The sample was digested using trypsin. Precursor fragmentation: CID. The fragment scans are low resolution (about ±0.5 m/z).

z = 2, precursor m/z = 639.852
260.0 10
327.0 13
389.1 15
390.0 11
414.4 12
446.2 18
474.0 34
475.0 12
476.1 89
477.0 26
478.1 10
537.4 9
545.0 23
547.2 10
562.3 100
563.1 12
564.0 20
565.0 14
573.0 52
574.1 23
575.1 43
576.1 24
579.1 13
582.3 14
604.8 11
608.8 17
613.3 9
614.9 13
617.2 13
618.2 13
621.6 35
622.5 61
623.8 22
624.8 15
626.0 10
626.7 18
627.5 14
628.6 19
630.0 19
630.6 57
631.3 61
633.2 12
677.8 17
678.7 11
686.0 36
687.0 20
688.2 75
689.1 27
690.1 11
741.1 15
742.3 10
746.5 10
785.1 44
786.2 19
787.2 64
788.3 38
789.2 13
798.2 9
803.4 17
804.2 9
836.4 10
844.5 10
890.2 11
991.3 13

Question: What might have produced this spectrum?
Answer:
- EGTGFVLVSELK 0.99

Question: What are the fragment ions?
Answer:
y(4) 476.1
y(6) 688.2
y(7) 787.2
p-H2O++ 630.6
b(6)-H2O 573.0
y(5) 575.1
y(7) isotope 788.3
b(5)-H2O 474.0
y(6) isotope 689.1
y(4) isotope 477.0
b(6)-H2O isotope 574.1
b(8) 803.4
y(3) 389.1
b(4)-H2O 327.0
y(9) 991.3
b(5)-H2O isotope 475.0
b(9) 890.2
y(2) or a(3) 260.0
b(8) isotope 804.2

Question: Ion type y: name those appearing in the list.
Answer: y3, y4, y5, y6, y7 and y9.